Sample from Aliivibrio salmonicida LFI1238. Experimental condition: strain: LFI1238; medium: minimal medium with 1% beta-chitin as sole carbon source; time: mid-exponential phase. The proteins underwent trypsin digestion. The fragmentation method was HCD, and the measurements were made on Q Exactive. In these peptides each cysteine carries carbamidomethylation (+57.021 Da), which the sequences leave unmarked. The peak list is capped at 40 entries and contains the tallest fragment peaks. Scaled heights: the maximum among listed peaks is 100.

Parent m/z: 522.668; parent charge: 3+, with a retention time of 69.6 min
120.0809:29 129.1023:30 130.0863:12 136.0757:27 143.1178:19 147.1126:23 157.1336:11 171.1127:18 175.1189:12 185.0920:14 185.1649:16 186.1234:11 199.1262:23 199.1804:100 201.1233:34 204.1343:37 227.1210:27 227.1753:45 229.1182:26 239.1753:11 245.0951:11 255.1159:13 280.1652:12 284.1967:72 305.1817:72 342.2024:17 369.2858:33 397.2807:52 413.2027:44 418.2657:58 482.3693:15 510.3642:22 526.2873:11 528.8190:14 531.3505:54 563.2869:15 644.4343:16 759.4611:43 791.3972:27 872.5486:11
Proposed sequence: LIGLLPSLDIILTGK - 0.99
Formula: C74H132N16O20 | Monoisotopic mass: 1564.9804 Da | Backbone bonds with an ion: 12 of 14 | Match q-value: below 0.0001 | Neutral mass: 1564.982 Da
Assignments: 129.10 y1-H2O; 130.09 y1-NH3; 143.12 internal IG-CO; 147.11 y1; 171.11 internal IG; 185.09 internal PS; 186.12 y2-H2O; 199.18 a2; 201.12 y4-NH3 2+; 204.13 y2; 227.18 b2; 229.12 internal LD; 284.20 b3; 305.18 y3; 342.20 internal LDI; 369.29 a4; 397.28 b4; 413.20 internal PSLD; 418.27 y4; 482.37 a5; 510.36 b5; 526.29 internal PSLDI; 528.82 y10 2+; 531.35 y5; 644.43 y6; 759.46 y7; 872.55 y8